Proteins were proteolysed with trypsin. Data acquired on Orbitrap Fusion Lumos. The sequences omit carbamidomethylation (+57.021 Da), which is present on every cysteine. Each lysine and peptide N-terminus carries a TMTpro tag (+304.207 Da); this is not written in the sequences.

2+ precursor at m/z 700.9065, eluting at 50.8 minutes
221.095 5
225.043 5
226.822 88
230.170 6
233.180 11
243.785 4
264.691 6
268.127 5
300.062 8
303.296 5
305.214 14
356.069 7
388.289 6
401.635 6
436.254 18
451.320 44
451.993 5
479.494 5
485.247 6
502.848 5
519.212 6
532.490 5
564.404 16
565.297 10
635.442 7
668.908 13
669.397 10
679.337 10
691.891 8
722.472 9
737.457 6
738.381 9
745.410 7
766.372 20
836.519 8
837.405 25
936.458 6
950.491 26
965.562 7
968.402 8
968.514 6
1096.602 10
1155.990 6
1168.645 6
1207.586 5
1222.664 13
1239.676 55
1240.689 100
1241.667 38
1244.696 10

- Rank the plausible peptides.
  MQ(+0.98)NSALK
Match probability: 0.99

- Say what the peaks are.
  451.320 (y_1), 564.404 (y_2), 635.442 (y_3), 722.472 (y_4), 836.519 (y_5), 965.562 (y_6), 436.254 (b_1), 565.297 (b_2), 679.337 (b_3), 766.372 (b_4), 837.405 (b_5), 950.491 (b_6), 738.381 (a_4), 305.214 (tag ion)

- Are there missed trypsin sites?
  Zero missed sites.